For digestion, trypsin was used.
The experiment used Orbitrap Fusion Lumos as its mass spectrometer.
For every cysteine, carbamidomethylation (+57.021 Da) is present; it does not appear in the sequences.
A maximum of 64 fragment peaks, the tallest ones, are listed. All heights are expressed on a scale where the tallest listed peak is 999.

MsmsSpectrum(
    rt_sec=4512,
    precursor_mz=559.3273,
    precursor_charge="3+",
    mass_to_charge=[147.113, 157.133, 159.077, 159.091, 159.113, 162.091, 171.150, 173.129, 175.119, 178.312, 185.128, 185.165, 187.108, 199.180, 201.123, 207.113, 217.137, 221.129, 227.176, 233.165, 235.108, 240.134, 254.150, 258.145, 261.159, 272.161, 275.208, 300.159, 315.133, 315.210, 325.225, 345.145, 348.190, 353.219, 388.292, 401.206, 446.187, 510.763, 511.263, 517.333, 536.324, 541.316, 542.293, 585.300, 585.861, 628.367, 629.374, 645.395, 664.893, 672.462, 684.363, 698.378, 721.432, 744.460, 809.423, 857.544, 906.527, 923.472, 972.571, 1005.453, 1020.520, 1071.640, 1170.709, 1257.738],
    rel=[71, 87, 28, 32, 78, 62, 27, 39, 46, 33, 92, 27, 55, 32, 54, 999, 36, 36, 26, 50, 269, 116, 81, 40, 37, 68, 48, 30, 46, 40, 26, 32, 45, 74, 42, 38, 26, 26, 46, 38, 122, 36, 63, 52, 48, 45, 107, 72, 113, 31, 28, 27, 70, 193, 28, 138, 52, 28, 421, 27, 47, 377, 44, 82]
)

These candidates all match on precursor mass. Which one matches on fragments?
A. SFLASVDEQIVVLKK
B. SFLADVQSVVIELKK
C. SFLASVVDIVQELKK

Best fit: C
Counting the matched b and y ions gives 13 for A, 10 for B and 18 for C.

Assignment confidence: very strong, 99%
Explained peaks: 147.113 [y1], 157.133 [int(LA-CO)], 159.077 [int(AS)], 159.113 [int(SV-CO)], 185.128 [int(LA)], 187.108 [int(SV)], 207.113 [a2], 233.165 [int(FL-CO)], 235.108 [b2], 240.134 [int(ASV-H2O)], 254.150 [int(LAS-H2O)], 258.145 [int(ASV)], 261.159 [int(FL)], 272.161 [int(LAS)], 275.208 [y2], 348.190 [b3], 388.292 [y3], 401.206 [int(SVVD)], 517.333 [y4], 536.324 [y9++], 585.861 [y10++], 628.367 [y5-NH3], 629.374 [y11++], 645.395 [y5], 664.893 [y12++], 721.432 [y13++], 744.460 [y6], 857.544 [y7], 972.571 [y8], 1071.640 [y9], 1170.709 [y10], 1257.738 [y11]